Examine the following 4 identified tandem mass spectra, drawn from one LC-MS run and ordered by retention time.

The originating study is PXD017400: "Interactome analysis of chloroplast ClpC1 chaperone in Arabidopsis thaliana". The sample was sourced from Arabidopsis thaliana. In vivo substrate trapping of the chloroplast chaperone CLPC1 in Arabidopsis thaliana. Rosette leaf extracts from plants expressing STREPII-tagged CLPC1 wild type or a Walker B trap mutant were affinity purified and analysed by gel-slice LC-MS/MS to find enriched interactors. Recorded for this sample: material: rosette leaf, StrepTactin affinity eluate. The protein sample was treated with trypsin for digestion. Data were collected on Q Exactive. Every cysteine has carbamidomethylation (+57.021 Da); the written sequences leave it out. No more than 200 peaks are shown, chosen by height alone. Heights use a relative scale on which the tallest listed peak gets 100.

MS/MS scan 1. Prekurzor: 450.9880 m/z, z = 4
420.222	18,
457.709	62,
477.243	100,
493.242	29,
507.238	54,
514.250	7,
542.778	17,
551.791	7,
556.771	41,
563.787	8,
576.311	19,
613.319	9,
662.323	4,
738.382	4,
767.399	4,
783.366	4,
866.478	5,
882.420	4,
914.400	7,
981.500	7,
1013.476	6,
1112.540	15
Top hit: MDKSTVHDVVLVGGSTR
Estimated confidence: 90%
Other candidates: none
Formula: C75H129N23O26S | Matched intensity: 78% | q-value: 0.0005 | Precursor neutral mass: 1799.923 Da
Peak identities: 420.22 [y4], 457.71 [b8^2+], 477.24 [y5], 507.24 [b9^2+], 556.77 [b10^2+], 576.31 [y6], 613.32 [b11^2+], 662.32 [b6], 914.40 [b8], 1013.48 [b9], 1112.54 [b10]

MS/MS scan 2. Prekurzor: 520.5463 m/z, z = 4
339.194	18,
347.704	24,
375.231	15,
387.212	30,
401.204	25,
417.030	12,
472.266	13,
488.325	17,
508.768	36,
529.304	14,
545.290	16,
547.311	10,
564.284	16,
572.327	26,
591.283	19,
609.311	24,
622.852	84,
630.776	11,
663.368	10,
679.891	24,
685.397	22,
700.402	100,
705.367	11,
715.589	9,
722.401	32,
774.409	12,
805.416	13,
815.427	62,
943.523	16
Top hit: KHQSQIITSLKDPDISIR
Estimated confidence: 99%
Other candidates: none
Formula: C90H155N27O29 | Matched intensity: 55% | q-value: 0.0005 | Precursor neutral mass: 2078.156 Da
Peak identities: 375.23 [y3], 472.27 [y8^2+], 488.33 [y4], 572.33 [y10^2+], 609.31 [b5], 622.85 [y11^2+], 700.40 [y6], 705.37 [b6-NH3], 722.40 [b6], 815.43 [y7], 943.52 [y8]

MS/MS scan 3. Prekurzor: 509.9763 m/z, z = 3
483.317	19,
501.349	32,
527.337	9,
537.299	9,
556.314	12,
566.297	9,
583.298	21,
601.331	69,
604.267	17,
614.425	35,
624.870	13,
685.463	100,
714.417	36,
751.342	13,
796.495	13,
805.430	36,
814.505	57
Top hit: LKGSTNLEAIQIIK
Estimated confidence: 90%
Other candidates: none
Formula: C68H122N18O21 | Matched intensity: 62% | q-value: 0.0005 | Species: Arabidopsis thaliana | Precursor neutral mass: 1526.907 Da
Peak identities: 601.33 [b6], 614.43 [y5], 685.46 [y6], 714.42 [b7], 796.50 [y7-H2O], 814.51 [y7]

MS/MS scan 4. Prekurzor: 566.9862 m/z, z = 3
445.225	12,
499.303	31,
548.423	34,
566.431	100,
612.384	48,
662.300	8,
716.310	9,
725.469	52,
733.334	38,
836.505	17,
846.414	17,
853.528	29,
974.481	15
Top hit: KCPFEAIQIINLPR
Estimated confidence: 90%
Other candidates: none
Formula: C77H127N21O20S | Matched intensity: 64% | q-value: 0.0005 | Precursor neutral mass: 1697.937 Da
Peak identities: 499.30 [y4], 612.38 [y5], 662.30 [b5], 716.31 [b6-NH3], 725.47 [y6], 733.33 [b6], 836.51 [y7-NH3], 846.41 [b7], 853.53 [y7], 974.48 [b8]